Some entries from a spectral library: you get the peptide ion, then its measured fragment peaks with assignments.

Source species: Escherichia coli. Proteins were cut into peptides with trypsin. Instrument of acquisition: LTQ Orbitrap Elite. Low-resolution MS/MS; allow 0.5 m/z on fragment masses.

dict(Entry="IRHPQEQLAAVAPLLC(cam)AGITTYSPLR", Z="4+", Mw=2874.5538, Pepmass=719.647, Mz=np.array([385.3, 472.3, 473.2, 501.8, 537.1, 554.9, 569.8, 572.8, 577.3, 593.4, 593.8, 600.2, 621.3, 622.5, 624.3, 635.3, 636.0, 642.9, 657.8, 658.3, 659.4, 661.2, 671.4, 680.6, 685.6, 692.5, 705.0, 707.9, 708.7, 710.8, 736.2, 737.4, 762.5, 762.9, 763.5, 764.4, 770.1, 772.5, 775.5, 775.8, 786.8, 796.2, 801.4, 802.7, 819.4, 820.2, 825.4, 831.4, 832.0, 837.5, 838.4, 849.0, 878.7, 886.0, 935.9, 963.5, 963.9, 964.5, 965.0, 966.1, 966.5, 1007.5, 1020.0, 1020.5]), h=np.array([29, 73, 20, 18, 23, 17, 38, 28, 19, 16, 30, 15, 16, 26, 43, 39, 15, 17, 94, 100, 23, 15, 21, 47, 20, 23, 17, 21, 26, 18, 46, 29, 15, 42, 34, 21, 15, 22, 15, 16, 16, 41, 18, 32, 29, 36, 19, 57, 38, 43, 21, 17, 16, 16, 16, 51, 43, 61, 15, 20, 21, 23, 17, 19]), annotation=["y3", "y4", "y4 M+1", "b8^2+", "", "", "", "b10^2+", "", "", "", "", "", "b11^2+", "", "y5", "", "", "b12^2+", "", "", "", "", "b19^3+", "", "", "", "", "", "", "", "", "", "b14^2+", "", "", "", "", "", "", "", "", "", "", "b15^2+ or y7-18", "", "", "b23^3+", "", "y7", "y7 M+1", "", "", "", "", "b18^2+", "", "", "", "", "", "y9", "", "b19^2+"])
Certainty: 0.99